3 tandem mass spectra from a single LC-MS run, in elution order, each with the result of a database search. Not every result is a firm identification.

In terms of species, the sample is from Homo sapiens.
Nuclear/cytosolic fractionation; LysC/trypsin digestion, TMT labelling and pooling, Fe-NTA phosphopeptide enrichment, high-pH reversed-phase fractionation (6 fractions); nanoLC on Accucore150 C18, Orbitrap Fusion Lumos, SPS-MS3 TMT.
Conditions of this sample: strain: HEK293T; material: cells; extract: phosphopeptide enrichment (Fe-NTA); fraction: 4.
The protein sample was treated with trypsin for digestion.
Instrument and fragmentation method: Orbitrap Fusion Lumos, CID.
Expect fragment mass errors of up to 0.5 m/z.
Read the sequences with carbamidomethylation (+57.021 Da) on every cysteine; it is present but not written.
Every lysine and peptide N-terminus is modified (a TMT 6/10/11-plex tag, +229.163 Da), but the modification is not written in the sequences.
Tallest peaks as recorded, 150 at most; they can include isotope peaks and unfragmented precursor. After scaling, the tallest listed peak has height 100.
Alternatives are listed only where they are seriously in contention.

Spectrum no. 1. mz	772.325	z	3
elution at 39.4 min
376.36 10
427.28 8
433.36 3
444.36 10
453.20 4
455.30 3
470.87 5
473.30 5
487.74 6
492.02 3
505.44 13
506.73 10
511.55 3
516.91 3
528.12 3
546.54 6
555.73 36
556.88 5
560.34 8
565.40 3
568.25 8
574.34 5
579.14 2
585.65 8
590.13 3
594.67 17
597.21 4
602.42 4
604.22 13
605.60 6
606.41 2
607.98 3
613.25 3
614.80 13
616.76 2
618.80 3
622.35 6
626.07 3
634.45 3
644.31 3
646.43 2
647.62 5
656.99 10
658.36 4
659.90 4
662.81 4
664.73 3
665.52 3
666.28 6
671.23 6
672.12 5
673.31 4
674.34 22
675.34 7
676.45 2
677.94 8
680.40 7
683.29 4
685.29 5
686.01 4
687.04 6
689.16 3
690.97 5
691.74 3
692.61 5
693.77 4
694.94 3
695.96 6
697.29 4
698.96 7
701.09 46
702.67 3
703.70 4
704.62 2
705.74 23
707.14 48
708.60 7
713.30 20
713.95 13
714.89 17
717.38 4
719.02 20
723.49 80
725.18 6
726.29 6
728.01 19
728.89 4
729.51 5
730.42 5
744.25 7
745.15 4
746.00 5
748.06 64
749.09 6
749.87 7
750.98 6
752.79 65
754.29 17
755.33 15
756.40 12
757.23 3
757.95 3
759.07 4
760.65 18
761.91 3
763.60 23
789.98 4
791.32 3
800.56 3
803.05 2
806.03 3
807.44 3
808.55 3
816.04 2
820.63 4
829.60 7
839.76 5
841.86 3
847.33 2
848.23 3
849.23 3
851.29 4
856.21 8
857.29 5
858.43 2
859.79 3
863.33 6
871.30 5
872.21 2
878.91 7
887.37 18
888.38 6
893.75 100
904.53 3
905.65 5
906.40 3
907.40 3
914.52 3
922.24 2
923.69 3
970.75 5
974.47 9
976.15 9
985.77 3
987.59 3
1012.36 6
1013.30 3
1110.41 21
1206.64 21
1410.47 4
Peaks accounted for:
- y1, 376.36
- y2, 505.44
- y3, 604.22
- y6, 887.37
- y6 2+, 444.36
- y7, 974.47
- b4, 677.94
- b6 2+, 506.73
- b8 2+, 614.80
- b10 2+, 714.89
- b11 2+, 763.60
- b13 2+, 856.21
- b10-H2O 2+, 705.74
- b11-H2O 2+, 754.29
- y6 isotope, 888.38
Best hit: SS(ph)GHS(ph)S(ph)SELSPDAVEK, 20%; else SSGHS(ph)S(ph)S(ph)ELSPDAVEK, 20%; else SS(ph)GHS(ph)SS(ph)ELSPDAVEK, 15%; else SS(ph)GHSS(ph)S(ph)ELSPDAVEK, 10%

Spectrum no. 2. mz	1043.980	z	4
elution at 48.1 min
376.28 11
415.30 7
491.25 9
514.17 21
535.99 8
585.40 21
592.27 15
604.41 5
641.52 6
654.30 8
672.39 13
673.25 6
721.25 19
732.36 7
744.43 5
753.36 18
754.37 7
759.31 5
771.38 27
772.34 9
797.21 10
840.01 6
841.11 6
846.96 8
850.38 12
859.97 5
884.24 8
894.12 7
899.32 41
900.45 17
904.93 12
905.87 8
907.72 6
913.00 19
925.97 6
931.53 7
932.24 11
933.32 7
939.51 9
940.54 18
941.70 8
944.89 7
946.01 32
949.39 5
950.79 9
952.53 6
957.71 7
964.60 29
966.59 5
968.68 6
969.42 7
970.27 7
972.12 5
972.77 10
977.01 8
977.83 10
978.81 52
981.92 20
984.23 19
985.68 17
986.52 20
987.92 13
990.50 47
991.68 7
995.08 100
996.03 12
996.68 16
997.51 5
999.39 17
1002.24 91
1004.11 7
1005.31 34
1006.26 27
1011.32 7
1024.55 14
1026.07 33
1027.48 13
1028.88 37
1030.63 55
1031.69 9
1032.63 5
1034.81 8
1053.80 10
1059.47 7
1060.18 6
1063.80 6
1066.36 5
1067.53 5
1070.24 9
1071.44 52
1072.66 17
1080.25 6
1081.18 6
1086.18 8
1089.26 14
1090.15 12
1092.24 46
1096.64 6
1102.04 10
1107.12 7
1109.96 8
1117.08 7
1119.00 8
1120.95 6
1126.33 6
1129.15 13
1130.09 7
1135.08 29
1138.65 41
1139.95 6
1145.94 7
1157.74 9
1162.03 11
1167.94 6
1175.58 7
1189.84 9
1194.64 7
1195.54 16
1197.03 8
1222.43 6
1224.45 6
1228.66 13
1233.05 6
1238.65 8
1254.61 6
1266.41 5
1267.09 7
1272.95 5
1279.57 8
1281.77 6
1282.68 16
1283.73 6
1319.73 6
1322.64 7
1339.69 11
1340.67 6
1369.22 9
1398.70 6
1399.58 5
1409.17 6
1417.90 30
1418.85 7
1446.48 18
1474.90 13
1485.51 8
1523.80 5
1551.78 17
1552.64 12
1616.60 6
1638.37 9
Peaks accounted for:
- y1, 376.28
- y2, 491.25
- y3, 592.27
- y4, 721.25
- y5, 850.38
- y11, 1616.60
- y16 2+, 1138.65
- y17 3+, 797.21
- y21 2+, 1369.22
- y22 2+, 1417.90
- y23 2+, 1446.48
- y23 3+, 964.60
- y26 2+, 1551.78
- b3, 514.17
- b5, 672.39
- b6, 771.38
- b7, 899.32
- b11, 1224.45
- y13-H3PO4 2+, 981.92
- y17-H3PO4 2+, 1145.94
- y19-H3PO4 2+, 1233.05
- b5-H2O, 654.30
- b6-H2O, 753.36
- y25 3+ or y26-H3PO4 3+, 1002.24
- b5 isotope, 673.25
- b6 isotope, 772.34
- b7 isotope, 900.45
Best hit: NAVASVQNGPGGGPSSSSIGSASKSDES(ph)ST(ph)EETDK selected as M+1, 10%; else NAVASVQNGPGGGPSSSSIGSASKS(ph)DESST(ph)EETDK selected as M+1, 10%; else NAVASVQNGPGGGPSSSSIGSASKSDESS(ph)T(ph)EETDK selected as M+1, 10%; else NAVASVQNGPGGGPSSSSIGSASKS(ph)DESS(ph)TEETDK selected as M+1, 10%

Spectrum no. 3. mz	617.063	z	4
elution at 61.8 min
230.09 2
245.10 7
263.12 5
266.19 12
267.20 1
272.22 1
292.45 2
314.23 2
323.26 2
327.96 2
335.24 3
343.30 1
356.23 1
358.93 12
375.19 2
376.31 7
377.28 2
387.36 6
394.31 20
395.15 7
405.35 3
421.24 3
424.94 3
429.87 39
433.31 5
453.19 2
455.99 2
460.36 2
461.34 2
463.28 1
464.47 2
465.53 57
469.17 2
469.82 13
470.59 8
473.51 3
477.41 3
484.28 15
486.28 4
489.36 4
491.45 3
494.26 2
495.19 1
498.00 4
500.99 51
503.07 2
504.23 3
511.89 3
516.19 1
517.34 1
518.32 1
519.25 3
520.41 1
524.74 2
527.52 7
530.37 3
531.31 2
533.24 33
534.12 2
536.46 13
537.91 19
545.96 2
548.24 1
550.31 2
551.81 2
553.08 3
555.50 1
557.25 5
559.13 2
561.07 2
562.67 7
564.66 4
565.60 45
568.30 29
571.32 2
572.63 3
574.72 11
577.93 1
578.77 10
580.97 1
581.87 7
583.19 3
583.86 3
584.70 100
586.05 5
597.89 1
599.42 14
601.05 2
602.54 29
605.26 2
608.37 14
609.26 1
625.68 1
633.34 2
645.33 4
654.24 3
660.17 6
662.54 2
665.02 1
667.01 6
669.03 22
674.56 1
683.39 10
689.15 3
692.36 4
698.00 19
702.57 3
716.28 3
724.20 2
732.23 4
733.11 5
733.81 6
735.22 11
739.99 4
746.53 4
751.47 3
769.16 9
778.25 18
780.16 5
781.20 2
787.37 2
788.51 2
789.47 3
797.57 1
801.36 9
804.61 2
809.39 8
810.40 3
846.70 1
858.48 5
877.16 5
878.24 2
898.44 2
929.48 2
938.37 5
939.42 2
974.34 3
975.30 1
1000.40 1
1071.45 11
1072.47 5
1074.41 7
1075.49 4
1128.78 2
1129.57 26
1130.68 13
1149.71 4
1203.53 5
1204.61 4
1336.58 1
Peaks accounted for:
- y2, 263.12
- y6, 683.39
- y9, 974.34
- y10, 1071.45
- b5, 645.33
- b6, 716.28
- b6 2+, 358.93
- b7, 787.37
- b7 2+, 394.31
- b8, 858.48
- b8 2+, 429.87
- b9 2+, 465.53
- b10 2+, 500.99
- b11, 1129.57
- b11 2+, 565.60
- b14 2+, 698.00
- y2-H2O, 245.10
- y5-H2O, 568.30
- y9 isotope, 975.30
- y10 isotope, 1072.47
- b11 isotope, 1130.68
Best hit: TAATAAAAAAEPPAPPPPPPPEED, 90%
Monoisotopic mass: 2464.2325 Da | Explained intensity: 35% | Organism: Homo sapiens | Termini: one end was not made by the enzyme | Stretches of unproven order: T1-A5, P12-A14, P19-E22, E23-D24